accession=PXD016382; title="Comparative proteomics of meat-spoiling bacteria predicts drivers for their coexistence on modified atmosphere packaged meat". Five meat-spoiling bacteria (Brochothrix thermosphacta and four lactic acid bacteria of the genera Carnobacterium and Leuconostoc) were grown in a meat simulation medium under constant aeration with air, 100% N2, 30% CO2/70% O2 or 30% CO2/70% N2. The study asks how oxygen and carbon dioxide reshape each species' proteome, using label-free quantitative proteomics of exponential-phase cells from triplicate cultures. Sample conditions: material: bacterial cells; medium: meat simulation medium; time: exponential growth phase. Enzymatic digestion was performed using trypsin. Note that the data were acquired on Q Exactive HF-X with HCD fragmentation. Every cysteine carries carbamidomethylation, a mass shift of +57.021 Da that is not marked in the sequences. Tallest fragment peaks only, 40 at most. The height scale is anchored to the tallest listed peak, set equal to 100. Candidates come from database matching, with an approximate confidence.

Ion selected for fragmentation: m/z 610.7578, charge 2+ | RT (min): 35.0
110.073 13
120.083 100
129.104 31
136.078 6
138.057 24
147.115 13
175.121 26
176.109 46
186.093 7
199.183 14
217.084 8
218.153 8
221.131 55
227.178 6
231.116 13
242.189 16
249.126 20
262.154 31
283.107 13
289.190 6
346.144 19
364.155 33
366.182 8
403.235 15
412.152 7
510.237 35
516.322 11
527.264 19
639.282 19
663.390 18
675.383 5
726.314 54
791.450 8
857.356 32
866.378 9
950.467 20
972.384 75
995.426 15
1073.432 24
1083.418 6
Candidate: FTDMSEGYDR (secure)
Modified residues: none | Elemental formula: C51H73N13O20S | Calculated mass: 1219.4816 Da | Share of listed intensity explained: 58% | Cleavages seen: 7 of 9 | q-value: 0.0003 | Order not fixed by the main ion series: G7-D9
Peaks accounted for: 120.083 -> F immonium, 972.384 -> y(8), 221.131 -> a(2), 726.314 -> y(6), 510.237 -> y(4), 364.155 -> b(3), 857.356 -> y(7), 175.121 -> y(1), 1073.432 -> y(9), 249.126 -> b(2), 346.144 -> b(3)-H2O, 639.282 -> y(5), 231.116 -> b(2)-H2O, 217.084 -> internal-TD, 136.078 -> Y immonium